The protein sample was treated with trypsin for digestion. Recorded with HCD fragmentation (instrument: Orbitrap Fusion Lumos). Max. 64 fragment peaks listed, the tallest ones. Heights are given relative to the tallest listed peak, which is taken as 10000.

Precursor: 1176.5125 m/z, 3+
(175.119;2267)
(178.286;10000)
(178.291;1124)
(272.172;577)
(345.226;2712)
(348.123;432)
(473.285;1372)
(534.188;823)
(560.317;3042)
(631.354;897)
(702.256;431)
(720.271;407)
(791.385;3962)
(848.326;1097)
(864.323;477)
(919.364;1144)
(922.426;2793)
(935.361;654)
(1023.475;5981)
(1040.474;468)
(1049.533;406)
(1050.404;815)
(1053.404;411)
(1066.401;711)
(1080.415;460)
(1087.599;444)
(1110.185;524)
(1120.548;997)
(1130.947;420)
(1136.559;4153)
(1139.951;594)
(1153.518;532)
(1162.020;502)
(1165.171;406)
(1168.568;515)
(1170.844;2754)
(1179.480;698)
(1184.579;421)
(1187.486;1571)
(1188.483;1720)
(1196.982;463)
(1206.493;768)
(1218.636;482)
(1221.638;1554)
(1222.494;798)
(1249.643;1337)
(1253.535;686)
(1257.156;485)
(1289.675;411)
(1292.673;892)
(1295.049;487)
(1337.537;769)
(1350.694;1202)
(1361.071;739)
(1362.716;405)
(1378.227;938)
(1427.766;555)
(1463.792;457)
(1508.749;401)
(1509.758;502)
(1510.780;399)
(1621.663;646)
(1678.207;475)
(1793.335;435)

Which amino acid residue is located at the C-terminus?
It is arginine (R).

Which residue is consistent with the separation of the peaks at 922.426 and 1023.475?
The interval measures 101.049 and matches threonine (T), residue mass 101.048.

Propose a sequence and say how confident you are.
GSMEEWQAMGVMNYEM[+15.9949]ESATLLTMC[+57.0215]ASQGLR, 85% or GSMEEWQAMGVM[+15.9949]NYEMESATLLTMC[+57.0215]ASQGLR, 5% or GSMEEWQAM[+15.9949]GVMNYEMESATLLTMC[+57.0215]ASQGLR, 5%
The peaks do not settle the modification site.

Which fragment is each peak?
175.119 = y1; 345.226 = y3; 348.123 = int. SME; 473.285 = y4; 534.188 = b5; 560.317 = y5; 631.354 = y6; 702.256 = b6-H2O; 720.271 = b6; 791.385 = y7; 848.326 = b7; 919.364 = b8; 922.426 = y8; 1023.475 = y9; 1050.404 = b9; 1136.559 = y10; 1170.844 = precursor-NH3(3+); 1188.483 = b11-H2O; 1206.493 = b11; 1249.643 = y11; 1337.537 = b12; 1350.694 = y12; 1508.749 = y14; 1509.758 = y14 iso1

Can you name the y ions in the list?
y1, y3, y4, y5, y6, y7, y8, y9, y10, y11, y12 and y14.

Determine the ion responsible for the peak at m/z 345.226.
The signal at m/z 345.226 is annotated y3: the last 3 residues (GLR), charge 1+.